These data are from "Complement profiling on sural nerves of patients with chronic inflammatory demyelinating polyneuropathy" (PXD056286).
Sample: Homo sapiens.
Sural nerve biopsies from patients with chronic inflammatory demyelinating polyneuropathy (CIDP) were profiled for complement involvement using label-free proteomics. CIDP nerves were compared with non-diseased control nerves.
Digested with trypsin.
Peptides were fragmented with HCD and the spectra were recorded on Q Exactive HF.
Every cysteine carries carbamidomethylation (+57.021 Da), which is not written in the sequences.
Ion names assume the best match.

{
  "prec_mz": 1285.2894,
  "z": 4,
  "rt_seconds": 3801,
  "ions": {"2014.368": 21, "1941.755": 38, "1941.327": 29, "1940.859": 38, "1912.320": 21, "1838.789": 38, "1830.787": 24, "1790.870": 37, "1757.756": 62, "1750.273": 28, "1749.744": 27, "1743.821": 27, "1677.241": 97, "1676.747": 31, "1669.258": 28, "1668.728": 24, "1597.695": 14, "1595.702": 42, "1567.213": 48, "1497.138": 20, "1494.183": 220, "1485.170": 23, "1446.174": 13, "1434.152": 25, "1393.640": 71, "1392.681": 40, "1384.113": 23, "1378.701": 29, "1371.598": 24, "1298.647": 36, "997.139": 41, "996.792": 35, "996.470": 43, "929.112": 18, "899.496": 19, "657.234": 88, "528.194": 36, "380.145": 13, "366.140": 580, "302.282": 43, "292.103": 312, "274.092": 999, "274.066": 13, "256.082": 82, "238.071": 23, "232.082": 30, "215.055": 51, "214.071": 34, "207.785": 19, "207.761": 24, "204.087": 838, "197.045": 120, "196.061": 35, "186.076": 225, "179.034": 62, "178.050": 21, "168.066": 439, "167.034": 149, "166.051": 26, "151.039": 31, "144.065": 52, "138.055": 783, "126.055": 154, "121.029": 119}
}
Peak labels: none
Sequence: unidentified